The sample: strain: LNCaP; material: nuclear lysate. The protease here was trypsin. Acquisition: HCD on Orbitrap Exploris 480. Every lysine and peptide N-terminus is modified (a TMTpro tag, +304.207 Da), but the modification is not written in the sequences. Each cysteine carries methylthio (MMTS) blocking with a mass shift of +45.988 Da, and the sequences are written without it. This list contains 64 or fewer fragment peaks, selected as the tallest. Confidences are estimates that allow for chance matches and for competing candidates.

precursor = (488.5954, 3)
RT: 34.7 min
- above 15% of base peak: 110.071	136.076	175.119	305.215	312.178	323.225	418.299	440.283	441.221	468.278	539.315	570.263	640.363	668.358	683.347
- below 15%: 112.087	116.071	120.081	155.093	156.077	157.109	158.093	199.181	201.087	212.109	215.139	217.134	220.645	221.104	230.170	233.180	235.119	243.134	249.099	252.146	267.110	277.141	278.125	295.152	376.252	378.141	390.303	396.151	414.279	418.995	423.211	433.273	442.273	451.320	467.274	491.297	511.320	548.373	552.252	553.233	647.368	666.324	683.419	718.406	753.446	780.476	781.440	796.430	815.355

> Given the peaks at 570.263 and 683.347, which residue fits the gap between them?
Gap 113.084: leucine or isoleucine (L/I), residue mass 113.084.

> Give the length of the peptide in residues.
Number of residues: 9.

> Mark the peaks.
y1+ +R 175.119, y2+ +H 312.178, y3+ +E 441.221, y4+ +E 570.263, y5+ +L 683.347, y6+ +L 796.430, b1+ +Y 468.278, b2+ +A 539.315, b3+ +E 668.358, b4+ +L 781.440, y1-H2O+ 157.109, y1-NH3+ 158.093, y2-NH3+ 295.152, y3-H2O+ 423.211, y3-H2O++ 212.109, y4-H2O+ 552.252, y4-NH3+ 553.233, y5-NH3+ 666.324, a1+ 440.283, a2+ 511.320, a3+ 640.363, a4+ 753.446, int(AE) 201.087, int(EL-CO) 215.139, int(EL) 243.134, int(EH-H2O) 249.099, int(EH) 267.110, int(EEH-H2O) 378.141, int(EEH) 396.151, imm H 110.071, imm R-NH3 112.087, imm Y 136.076, intact tag 305.215

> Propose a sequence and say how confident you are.
YAELLEEHR
ID confidence: 0.99

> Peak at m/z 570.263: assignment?
The ion y4+ accounts for m/z 570.263: the last 4 residues (EEHR), charge 1+.

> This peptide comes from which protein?
Alpha-taxilin (TXLNA, P40222), residues 196 to 204.

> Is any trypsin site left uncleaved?
The peptide contains none.

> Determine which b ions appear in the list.
b1, b2, b3 and b4.